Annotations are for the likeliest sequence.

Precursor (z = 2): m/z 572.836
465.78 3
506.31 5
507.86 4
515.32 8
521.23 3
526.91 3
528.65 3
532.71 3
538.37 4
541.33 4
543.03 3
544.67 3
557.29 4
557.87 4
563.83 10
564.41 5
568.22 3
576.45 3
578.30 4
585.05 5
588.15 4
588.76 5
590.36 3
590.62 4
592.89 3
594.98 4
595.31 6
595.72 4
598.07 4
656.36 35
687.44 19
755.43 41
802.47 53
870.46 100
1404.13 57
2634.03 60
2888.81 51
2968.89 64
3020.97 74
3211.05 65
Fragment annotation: y8++ at 465.78 | y9-H2O++ at 506.31 | y9++ at 515.32 | b5 at 557.29 | p-H2O++ at 563.83 | b6 at 656.36 | y6 at 687.44 | b7 at 755.43 | y7 at 802.47 | b8 at 870.46
Putative peptide: DVKDVVVDKK
ID confidence: firm
Elemental formula: C50H89N13O17 | Calculated mass: 1143.6499 Da | Matched intensity: 37% | Cleavages seen: 8 of 9 | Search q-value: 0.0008 | Source protein: DUF4342 domain-containing protein (CD630_24340, Q182C1) | Protein positions: 165-174 | Neutral mass: 1143.657 Da | Order not shown by the fragments: none

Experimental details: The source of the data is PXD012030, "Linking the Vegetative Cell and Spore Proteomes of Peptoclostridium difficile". The sample was prepared from Clostridioides difficile 630. Experimental condition: strain: 630; method: 15N metabolic labelling; ZIC-HILIC fractionation; nanoLC FT-ICR MS/MS. Digest: trypsin.